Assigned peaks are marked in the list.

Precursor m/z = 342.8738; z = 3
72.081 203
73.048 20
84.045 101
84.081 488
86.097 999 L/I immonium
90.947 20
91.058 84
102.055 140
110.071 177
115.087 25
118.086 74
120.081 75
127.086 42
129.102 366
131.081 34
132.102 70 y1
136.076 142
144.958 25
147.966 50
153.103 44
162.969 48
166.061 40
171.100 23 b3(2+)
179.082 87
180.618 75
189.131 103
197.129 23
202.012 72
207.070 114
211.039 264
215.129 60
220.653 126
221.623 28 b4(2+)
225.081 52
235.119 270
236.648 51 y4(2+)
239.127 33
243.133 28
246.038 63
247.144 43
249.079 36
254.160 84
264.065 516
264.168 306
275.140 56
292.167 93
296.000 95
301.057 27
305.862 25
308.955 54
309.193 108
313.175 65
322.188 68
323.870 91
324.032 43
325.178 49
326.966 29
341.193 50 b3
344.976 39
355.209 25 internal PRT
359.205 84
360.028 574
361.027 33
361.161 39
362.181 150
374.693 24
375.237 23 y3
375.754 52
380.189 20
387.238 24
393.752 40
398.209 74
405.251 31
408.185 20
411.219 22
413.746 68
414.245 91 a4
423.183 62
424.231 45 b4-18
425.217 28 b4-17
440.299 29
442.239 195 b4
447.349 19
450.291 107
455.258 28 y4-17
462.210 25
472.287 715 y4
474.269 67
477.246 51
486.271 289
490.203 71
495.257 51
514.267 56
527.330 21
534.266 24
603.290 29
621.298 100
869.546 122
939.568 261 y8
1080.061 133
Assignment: SPRTLPRSI 0.99
PTMs: none | Monoisotopic mass: 1025.5982 Da | Precursor error: +1.4 ppm | Share of listed intensity explained: 25% | Backbone bonds with an ion: 6 of 8 | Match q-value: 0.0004 | Source protein: Ceroid-lipofuscinosis neuronal protein 6 (CLN6, Q9NWW5) | Species: Homo sapiens

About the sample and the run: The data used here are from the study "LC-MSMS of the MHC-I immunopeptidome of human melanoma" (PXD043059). Sampled organism(s): Homo sapiens. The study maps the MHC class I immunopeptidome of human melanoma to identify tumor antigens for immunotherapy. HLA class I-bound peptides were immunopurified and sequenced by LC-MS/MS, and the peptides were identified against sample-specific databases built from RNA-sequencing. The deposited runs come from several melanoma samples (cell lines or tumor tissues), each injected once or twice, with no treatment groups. Recorded for this sample: extract: MHC class I immunoprecipitated peptides. Enzyme field: none; sample not digested. Run on orbitrap.